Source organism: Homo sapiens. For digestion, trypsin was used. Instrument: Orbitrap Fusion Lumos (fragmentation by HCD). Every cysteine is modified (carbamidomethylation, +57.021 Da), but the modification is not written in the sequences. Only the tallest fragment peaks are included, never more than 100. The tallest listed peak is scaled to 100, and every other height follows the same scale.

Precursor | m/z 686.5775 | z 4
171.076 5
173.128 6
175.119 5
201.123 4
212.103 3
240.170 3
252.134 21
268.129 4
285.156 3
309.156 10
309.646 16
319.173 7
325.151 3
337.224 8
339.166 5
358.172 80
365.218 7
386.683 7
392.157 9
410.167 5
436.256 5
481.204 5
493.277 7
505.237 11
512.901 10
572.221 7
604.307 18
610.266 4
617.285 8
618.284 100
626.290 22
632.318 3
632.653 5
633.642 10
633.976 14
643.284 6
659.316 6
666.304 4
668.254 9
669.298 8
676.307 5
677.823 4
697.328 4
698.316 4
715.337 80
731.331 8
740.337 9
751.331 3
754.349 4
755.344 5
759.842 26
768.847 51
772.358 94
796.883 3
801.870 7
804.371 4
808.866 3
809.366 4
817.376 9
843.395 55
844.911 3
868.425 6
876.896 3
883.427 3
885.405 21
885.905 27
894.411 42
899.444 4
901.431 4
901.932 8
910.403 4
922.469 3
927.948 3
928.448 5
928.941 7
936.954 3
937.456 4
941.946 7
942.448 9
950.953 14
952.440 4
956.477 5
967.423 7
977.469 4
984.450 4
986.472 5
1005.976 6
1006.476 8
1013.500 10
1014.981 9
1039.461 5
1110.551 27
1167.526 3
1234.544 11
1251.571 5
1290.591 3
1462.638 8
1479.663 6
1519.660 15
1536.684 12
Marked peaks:
y1	175.119
y3	319.173
y5	505.237
y6	618.284
y6++	309.646
y7	715.337
y7++	358.172
y8	772.358
y8++	386.683
y9	843.395
y10	956.477
y11	1013.500
y12	1110.551
y13++	604.307
b11	984.450
b14	1251.571
b14++	626.290
b16	1479.663
b16++	740.337
b17	1536.684
b17++	768.847
b18++	817.376
b20++	894.411
b21++	950.953
b22++	986.472
b23++	1014.981
y7-H2O	697.328
y7-NH3	698.316
y8-H2O	754.349
b5-NH3	410.167
b6-NH3	481.204
b10-NH3	910.403
b11-NH3	967.423
b14-NH3	1234.544
b14-H2O++	617.285
b15-NH3++	666.304
b16-NH3	1462.638
b16-H2O++	731.331
b17-NH3	1519.660
b17-H2O++	759.842
b18-NH3++	808.866
b20-H2O++	885.405
b20-NH3++	885.905
b21-H2O++	941.946
b21-NH3++	942.448
b22-H2O++	977.469
b23-H2O++	1005.976
b23-NH3++	1006.476
internal-P[+15.9949]G	171.076
internal-GPP	252.134
internal-GPP[+15.9949]	268.129
internal-GPPG	309.156
internal-GPP[+15.9949]G	325.151
internal-AGPP[+15.9949]	339.166
internal-PPGL	365.218
internal-PPGLA	436.256
internal-PPGLAG	493.277
b18-NH3++ 13C	809.366
Match: QGPSGASGERGPP[+15.9949]GPMGPPGLAGPP[+15.9949]GESGR (35%); none of these (65%)
Measured neutral mass: 2742.281 Da